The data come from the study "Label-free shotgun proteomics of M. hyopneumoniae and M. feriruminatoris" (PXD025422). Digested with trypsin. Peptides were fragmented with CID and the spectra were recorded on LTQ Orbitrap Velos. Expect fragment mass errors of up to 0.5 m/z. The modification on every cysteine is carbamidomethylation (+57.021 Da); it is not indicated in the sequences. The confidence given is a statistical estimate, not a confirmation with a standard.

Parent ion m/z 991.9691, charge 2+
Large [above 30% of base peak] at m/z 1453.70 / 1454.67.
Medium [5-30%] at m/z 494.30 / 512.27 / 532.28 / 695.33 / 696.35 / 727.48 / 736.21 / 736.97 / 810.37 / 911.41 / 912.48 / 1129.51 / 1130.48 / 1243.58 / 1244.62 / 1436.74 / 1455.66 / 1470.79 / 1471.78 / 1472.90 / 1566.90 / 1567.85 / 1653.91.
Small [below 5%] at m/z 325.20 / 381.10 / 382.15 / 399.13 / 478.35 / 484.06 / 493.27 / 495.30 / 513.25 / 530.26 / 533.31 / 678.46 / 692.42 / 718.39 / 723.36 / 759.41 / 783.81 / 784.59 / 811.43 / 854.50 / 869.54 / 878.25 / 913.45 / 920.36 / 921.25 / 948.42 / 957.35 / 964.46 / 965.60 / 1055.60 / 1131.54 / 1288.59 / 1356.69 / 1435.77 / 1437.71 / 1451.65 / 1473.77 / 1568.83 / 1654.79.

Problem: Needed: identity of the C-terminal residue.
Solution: R, that is, arginine.

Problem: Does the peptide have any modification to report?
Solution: No, none.

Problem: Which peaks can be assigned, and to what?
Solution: y4 = 532.28, y5 = 695.33, y6 = 810.37, y7 = 911.41, y9 = 1129.51, y10 = 1243.58, y11 = 1356.69, y12 = 1453.70, y12++ = 727.48, y13 = 1566.90, y13++ = 783.81, y14 = 1653.91, b5 = 530.26, b8 = 854.50, b12 = 1288.59, b13 = 1451.65, y8-H2O = 964.46, y12-H2O = 1435.77, y12-NH3 = 1436.74, y12-H2O++ = 718.39, b4-H2O = 399.13, b5-H2O = 512.27, b7-NH3 = 723.36, b10-NH3 = 1055.60, y4 isotope = 533.31, y5 isotope = 696.35, y6 isotope = 811.43, y7 isotope = 912.48, y9 isotope = 1130.48, y10 isotope = 1244.62, y12-NH3 isotope = 1437.71, y12 isotope = 1454.67, y13 isotope = 1567.85, y14 isotope = 1654.79

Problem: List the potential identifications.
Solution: {"NNTSLPINFATDYGWNR": "high, 99%"}

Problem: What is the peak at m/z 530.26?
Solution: At m/z 530.26: b5, corresponding to the first 5 residues (NNTSL), charge 1+.

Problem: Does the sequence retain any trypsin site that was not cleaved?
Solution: None were missed.

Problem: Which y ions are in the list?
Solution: y4, y5, y6, y7, y9, y10, y11, y12, y13 and y14.